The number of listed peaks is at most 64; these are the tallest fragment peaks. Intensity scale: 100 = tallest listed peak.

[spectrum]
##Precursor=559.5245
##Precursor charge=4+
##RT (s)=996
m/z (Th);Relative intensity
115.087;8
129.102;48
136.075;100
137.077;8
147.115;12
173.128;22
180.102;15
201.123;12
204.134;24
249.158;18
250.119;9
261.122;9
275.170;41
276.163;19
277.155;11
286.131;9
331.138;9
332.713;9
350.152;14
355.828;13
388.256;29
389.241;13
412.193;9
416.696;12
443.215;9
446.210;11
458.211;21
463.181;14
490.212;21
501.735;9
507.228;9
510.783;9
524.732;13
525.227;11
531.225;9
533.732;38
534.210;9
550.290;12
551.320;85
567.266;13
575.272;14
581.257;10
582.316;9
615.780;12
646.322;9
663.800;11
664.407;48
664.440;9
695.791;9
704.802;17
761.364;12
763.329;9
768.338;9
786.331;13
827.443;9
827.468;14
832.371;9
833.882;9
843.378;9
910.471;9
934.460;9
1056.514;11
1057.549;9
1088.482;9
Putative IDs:
1. IM[Oxidation]KGEADAM[Oxidation]SLDGGYLYIAGK	99%
Chemical formula: C97H155N23O33S2
Theoretical neutral mass: 2234.0599 Da
Precursor mass error: +4.0 ppm
Explained intensity: 65%
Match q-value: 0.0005
Protein match: Serotransferrin (TF, Q29443)
Location: 403-423
Measured neutral mass: 2234.069 Da
Order not shown by the fragments: I1-M2, K3-A6, L11-G14
Peaks accounted for: y1-H2O = 129.102, Imm-Y = 136.075, Imm-Y 13C = 137.077, y1 = 147.115, SL-CO internal = 173.128, SL internal = 201.123, y2 = 204.134, YL-CO internal = 249.158, b2 = 261.122, y3 = 275.170, y5 2+ = 276.163, YL internal = 277.155, y4 = 388.256, b8 2+ = 416.696, b9 2+ = 490.212, b10-H2O 2+ = 524.732, b10-NH3 2+ = 525.227, b10 2+ = 533.732, y5 = 551.320, b11-H2O 2+ = 581.257, b6 = 646.322, y6 = 664.407, b14-H2O 2+ = 695.791, b14 2+ = 704.802, b7 = 761.364, b15 2+ = 786.331, y7 = 827.468, b8 = 832.371, b16-H2O 2+ = 833.882

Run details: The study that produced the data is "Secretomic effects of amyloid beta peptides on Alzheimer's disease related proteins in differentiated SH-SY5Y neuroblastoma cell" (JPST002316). The sample analysed here came from Homo sapiens. The sample: strain: SH-SY5Y; material: culture medium (secretome); differentiation: retinoic acid and BDNF; dose: 100 µg/mL; medium: DMEM with 10% FBS; method: nanoLC ZenoTOF 7600 DDA. enzyme=trypsin. Fragmentation mode: HCD.